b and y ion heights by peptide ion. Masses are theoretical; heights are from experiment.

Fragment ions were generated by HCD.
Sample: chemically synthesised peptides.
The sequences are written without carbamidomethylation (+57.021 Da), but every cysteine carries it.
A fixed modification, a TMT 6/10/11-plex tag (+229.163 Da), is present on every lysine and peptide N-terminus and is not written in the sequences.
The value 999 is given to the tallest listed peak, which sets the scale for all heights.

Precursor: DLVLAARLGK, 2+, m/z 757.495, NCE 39
    peak_mz=345.197; abundance=999; id=b1
    peak_mz=376.276; abundance=300; id=y1
    peak_mz=433.297; abundance=260; id=y2
    peak_mz=458.281; abundance=679; id=b2
    peak_mz=479.324; abundance=30; id=y7 2+
    peak_mz=528.858; abundance=30; id=y8 2+
    peak_mz=546.381; abundance=200; id=y3
    peak_mz=557.350; abundance=669; id=b3
    peak_mz=585.400; abundance=240; id=y9 2+
    peak_mz=670.434; abundance=390; id=b4
    peak_mz=702.482; abundance=40; id=y4
    peak_mz=741.471; abundance=300; id=b5
    peak_mz=773.519; abundance=40; id=y5
    peak_mz=812.508; abundance=290; id=b6
    peak_mz=844.557; abundance=120; id=y6
    peak_mz=957.641; abundance=140; id=y7
    peak_mz=968.609; abundance=50; id=b7
    peak_mz=1056.709; abundance=130; id=y8
    peak_mz=1169.793; abundance=290; id=y9

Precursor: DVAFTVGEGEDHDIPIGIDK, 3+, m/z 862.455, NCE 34
    peak_mz=345.197; abundance=70; id=b1
    peak_mz=376.276; abundance=260; id=y1
    peak_mz=436.276; abundance=10; id=y6 2+
    peak_mz=444.266; abundance=40; id=b2
    peak_mz=491.303; abundance=90; id=y2
    peak_mz=515.303; abundance=70; id=b3
    peak_mz=604.387; abundance=40; id=y3
    peak_mz=661.408; abundance=200; id=y4
    peak_mz=662.371; abundance=100; id=b4
    peak_mz=743.854; abundance=100; id=b12 2+
    peak_mz=763.419; abundance=110; id=b5
    peak_mz=774.492; abundance=60; id=y5
    peak_mz=801.368; abundance=999; id=b13 2+
    peak_mz=857.910; abundance=170; id=b14 2+
    peak_mz=862.439; abundance=889; id=y14 2+
    peak_mz=871.545; abundance=879; id=y6
    peak_mz=906.436; abundance=20; id=b15 2+
    peak_mz=919.509; abundance=40; id=b7
    peak_mz=962.978; abundance=10; id=b16 2+
    peak_mz=984.629; abundance=80; id=y7
    peak_mz=1048.551; abundance=80; id=b8
    peak_mz=1099.656; abundance=50; id=y8
    peak_mz=1105.573; abundance=30; id=b9
    peak_mz=1234.615; abundance=40; id=b10
    peak_mz=1349.642; abundance=110; id=b11
    peak_mz=1601.728; abundance=30; id=b13

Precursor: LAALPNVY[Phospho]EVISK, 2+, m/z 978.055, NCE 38
    peak_mz=343.254; abundance=320; id=b1
    peak_mz=376.276; abundance=250; id=y1
    peak_mz=414.291; abundance=450; id=b2
    peak_mz=463.308; abundance=400; id=y2
    peak_mz=485.328; abundance=999; id=b3
    peak_mz=576.392; abundance=220; id=y3
    peak_mz=598.413; abundance=739; id=b4
    peak_mz=675.460; abundance=100; id=y4
    peak_mz=679.352; abundance=20; id=y9 2+
    peak_mz=695.465; abundance=10; id=b5
    peak_mz=804.503; abundance=60; id=y5
    peak_mz=809.508; abundance=80; id=b6
    peak_mz=908.577; abundance=50; id=b7
    peak_mz=1047.532; abundance=60; id=y6
    peak_mz=1146.601; abundance=30; id=y7
    peak_mz=1151.606; abundance=10; id=b8
    peak_mz=1280.649; abundance=30; id=b9
    peak_mz=1357.697; abundance=270; id=y9
    peak_mz=1379.717; abundance=30; id=b10
    peak_mz=1470.781; abundance=20; id=y10
    peak_mz=1492.801; abundance=10; id=b11
    peak_mz=1541.818; abundance=30; id=y11
    peak_mz=1612.855; abundance=30; id=y12

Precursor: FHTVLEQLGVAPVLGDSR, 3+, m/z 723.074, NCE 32
    peak_mz=175.119; abundance=20; id=y1
    peak_mz=262.151; abundance=260; id=y2
    peak_mz=308.176; abundance=110; id=b3 2+
    peak_mz=357.710; abundance=230; id=b4 2+
    peak_mz=372.206; abundance=130; id=y7 2+
    peak_mz=377.239; abundance=20; id=b1
    peak_mz=407.725; abundance=40; id=y8 2+
    peak_mz=414.252; abundance=240; id=b5 2+
    peak_mz=434.199; abundance=70; id=y4
    peak_mz=478.774; abundance=450; id=b6 2+
    peak_mz=514.298; abundance=60; id=b2
    peak_mz=542.311; abundance=40; id=y11 2+
    peak_mz=542.803; abundance=999; id=b7 2+
    peak_mz=547.283; abundance=90; id=y5
    peak_mz=599.345; abundance=210; id=b8 2+
    peak_mz=615.345; abundance=90; id=b3
    peak_mz=627.856; abundance=549; id=b9 2+
    peak_mz=646.352; abundance=40; id=y6
    peak_mz=677.390; abundance=60; id=b10 2+
    peak_mz=712.909; abundance=20; id=b11 2+
    peak_mz=714.414; abundance=220; id=b4
    peak_mz=743.405; abundance=629; id=y7
    peak_mz=814.442; abundance=330; id=y8
    peak_mz=827.498; abundance=110; id=b5
    peak_mz=913.510; abundance=110; id=y9
    peak_mz=956.540; abundance=130; id=b6
    peak_mz=970.532; abundance=470; id=y10
    peak_mz=1083.616; abundance=110; id=y11
    peak_mz=1084.599; abundance=90; id=b7
    peak_mz=1197.683; abundance=10; id=b8
    peak_mz=1211.674; abundance=20; id=y12
    peak_mz=1254.704; abundance=20; id=b9
    peak_mz=1340.717; abundance=20; id=y13
    peak_mz=1353.773; abundance=10; id=b10

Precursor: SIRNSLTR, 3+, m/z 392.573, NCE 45
    peak_mz=175.119; abundance=999; id=y1
    peak_mz=276.167; abundance=150; id=y2
    peak_mz=293.697; abundance=90; id=b3 2+
    peak_mz=317.202; abundance=360; id=b1
    peak_mz=350.719; abundance=70; id=b4 2+
    peak_mz=389.251; abundance=50; id=y3
    peak_mz=394.235; abundance=50; id=b5 2+
    peak_mz=430.286; abundance=110; id=b2
    peak_mz=476.283; abundance=110; id=y4
    peak_mz=590.326; abundance=100; id=y5

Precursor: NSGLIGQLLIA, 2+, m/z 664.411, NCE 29
    peak_mz=203.139; abundance=244; id=y2
    peak_mz=316.223; abundance=22; id=y3
    peak_mz=601.351; abundance=378; id=b4
    peak_mz=714.435; abundance=488; id=b5
    peak_mz=771.456; abundance=89; id=b6
    peak_mz=899.515; abundance=999; id=b7
    peak_mz=1012.599; abundance=577; id=b8
    peak_mz=1125.683; abundance=422; id=b9

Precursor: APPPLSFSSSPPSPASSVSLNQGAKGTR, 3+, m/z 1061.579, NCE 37
    peak_mz=175.119; abundance=130; id=y1
    peak_mz=276.167; abundance=20; id=y2
    peak_mz=301.207; abundance=999; id=b1
    peak_mz=333.188; abundance=100; id=y3
    peak_mz=345.727; abundance=20; id=y4 2+
    peak_mz=398.260; abundance=390; id=b2
    peak_mz=409.756; abundance=40; id=y6 2+
    peak_mz=473.785; abundance=30; id=y7 2+
    peak_mz=495.313; abundance=30; id=b3
    peak_mz=530.807; abundance=40; id=y8 2+
    peak_mz=587.349; abundance=40; id=y9 2+
    peak_mz=630.865; abundance=100; id=y10 2+
    peak_mz=680.399; abundance=40; id=y11 2+
    peak_mz=705.450; abundance=200; id=b5
    peak_mz=723.915; abundance=50; id=y12 2+
    peak_mz=761.483; abundance=30; id=y5
    peak_mz=767.431; abundance=70; id=y13 2+
    peak_mz=792.482; abundance=210; id=b6
    peak_mz=802.950; abundance=20; id=y14 2+
    peak_mz=818.505; abundance=120; id=y6
    peak_mz=851.476; abundance=340; id=y15 2+
    peak_mz=894.992; abundance=100; id=y16 2+
    peak_mz=939.550; abundance=50; id=b7
    peak_mz=943.518; abundance=240; id=y17 2+
    peak_mz=946.563; abundance=60; id=y7
    peak_mz=992.045; abundance=899; id=y18 2+
    peak_mz=1026.582; abundance=70; id=b8
    peak_mz=1035.561; abundance=80; id=y19 2+
    peak_mz=1060.606; abundance=130; id=y8
    peak_mz=1079.077; abundance=30; id=y20 2+
    peak_mz=1113.614; abundance=80; id=b9
    peak_mz=1122.593; abundance=70; id=y21 2+
    peak_mz=1173.690; abundance=70; id=y9
    peak_mz=1196.127; abundance=40; id=y22 2+
    peak_mz=1200.646; abundance=150; id=b10
    peak_mz=1239.643; abundance=40; id=y23 2+
    peak_mz=1260.722; abundance=180; id=y10
    peak_mz=1296.185; abundance=10; id=y24 2+
    peak_mz=1344.711; abundance=50; id=y25 2+
    peak_mz=1359.791; abundance=60; id=y11
    peak_mz=1393.238; abundance=50; id=y26 2+
    peak_mz=1441.764; abundance=50; id=y27 2+
    peak_mz=1446.823; abundance=60; id=y12
    peak_mz=1481.784; abundance=10; id=b13
    peak_mz=1533.855; abundance=60; id=y13
    peak_mz=1604.892; abundance=20; id=y14
    peak_mz=1701.944; abundance=90; id=y15
    peak_mz=1788.977; abundance=20; id=y16
    peak_mz=1886.029; abundance=40; id=y17
    peak_mz=1983.082; abundance=20; id=y18

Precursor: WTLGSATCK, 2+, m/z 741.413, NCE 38
    peak_mz=376.276; abundance=849; id=y1
    peak_mz=416.250; abundance=999; id=b1
    peak_mz=517.297; abundance=799; id=b2
    peak_mz=536.306; abundance=430; id=y2
    peak_mz=630.381; abundance=340; id=b3
    peak_mz=637.354; abundance=420; id=y3
    peak_mz=687.403; abundance=240; id=b4
    peak_mz=708.391; abundance=300; id=y4
    peak_mz=774.435; abundance=270; id=b5
    peak_mz=795.423; abundance=220; id=y5
    peak_mz=845.472; abundance=230; id=b6
    peak_mz=852.445; abundance=599; id=y6
    peak_mz=946.520; abundance=130; id=b7
    peak_mz=965.529; abundance=360; id=y7
    peak_mz=1066.576; abundance=450; id=y8
    peak_mz=1106.550; abundance=50; id=b8

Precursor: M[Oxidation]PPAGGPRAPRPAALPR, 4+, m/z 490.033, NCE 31
    peak_mz=175.119; abundance=50; id=y1
    peak_mz=312.695; abundance=110; id=y6 2+
    peak_mz=377.206; abundance=220; id=b1
    peak_mz=385.256; abundance=40; id=y3
    peak_mz=401.247; abundance=20; id=y11 3+
    peak_mz=420.255; abundance=10; id=y12 3+
    peak_mz=439.272; abundance=50; id=y8 2+
    peak_mz=445.250; abundance=230; id=b11 3+
    peak_mz=456.293; abundance=110; id=y4
    peak_mz=474.791; abundance=999; id=y9 2+
    peak_mz=495.292; abundance=120; id=y15 3+
    peak_mz=524.959; abundance=30; id=b14 3+
    peak_mz=527.643; abundance=509; id=y16 3+
    peak_mz=540.795; abundance=20; id=b9 2+
    peak_mz=562.654; abundance=120; id=b15 3+
    peak_mz=595.005; abundance=20; id=b16 3+
    peak_mz=624.383; abundance=340; id=y6
    peak_mz=642.348; abundance=20; id=b4
    peak_mz=658.389; abundance=10; id=y13 2+
    peak_mz=667.372; abundance=20; id=b11 2+
    peak_mz=699.370; abundance=10; id=b5
    peak_mz=742.434; abundance=20; id=y15 2+
    peak_mz=756.391; abundance=10; id=b6
    peak_mz=790.960; abundance=50; id=y16 2+